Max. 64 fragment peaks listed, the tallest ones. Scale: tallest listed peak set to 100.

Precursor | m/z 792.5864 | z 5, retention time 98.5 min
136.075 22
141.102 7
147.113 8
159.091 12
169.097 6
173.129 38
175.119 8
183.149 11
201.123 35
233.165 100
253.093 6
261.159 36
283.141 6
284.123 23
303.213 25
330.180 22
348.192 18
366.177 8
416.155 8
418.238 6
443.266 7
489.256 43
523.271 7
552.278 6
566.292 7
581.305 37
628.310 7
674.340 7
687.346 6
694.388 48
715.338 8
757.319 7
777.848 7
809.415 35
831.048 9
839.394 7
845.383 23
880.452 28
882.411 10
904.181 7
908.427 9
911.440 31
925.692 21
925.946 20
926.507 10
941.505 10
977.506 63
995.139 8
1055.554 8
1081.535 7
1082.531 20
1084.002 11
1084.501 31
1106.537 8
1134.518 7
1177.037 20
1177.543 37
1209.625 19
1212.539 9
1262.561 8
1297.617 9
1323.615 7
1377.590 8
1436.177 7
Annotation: {"a2": 233.165, "y8": 977.506, "y5": 694.388, "y8++": 489.256, "internal LS-CO": 173.129, "y4": 581.305, "y19++ isotope": 1177.543, "b2": 261.159, "y6": 809.415, "internal LS": 201.123, "y15++": 911.440, "y7": 880.452, "y2": 303.213, "internal PAD": 284.123, "imm Y": 136.075, "b3-H2O": 330.180, "y19++": 1177.037, "b3": 348.192, "imm W": 159.091, "y18++": 1084.002, "internal DHI": 366.177, "internal YDH": 416.155, "y9": 1106.537, "y1": 147.113, "internal PA-CO": 141.102, "y24++": 1436.177, "b4-H2O": 443.266, "internal PA": 169.097, "internal DH": 253.093, "y3": 418.238}
Rank 1: FLSIVYDHIINPGHWTEDMRDEALEPADLYDRK
ID confidence: strong
Also possible: -
Mods: none
Chemical formula: C178H264N46O55S
Calculated monoisotopic mass: 3957.8996 Da
Bonds covered: 15 of 32
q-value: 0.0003
Species: Cajanus cajan
Observed mass: 3957.896 Da

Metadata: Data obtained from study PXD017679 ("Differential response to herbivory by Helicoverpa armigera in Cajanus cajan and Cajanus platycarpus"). organism=Cajanus cajan. Recorded for this sample: material: leaf. enzyme=trypsin. Acquisition instrument: Q Exactive HF.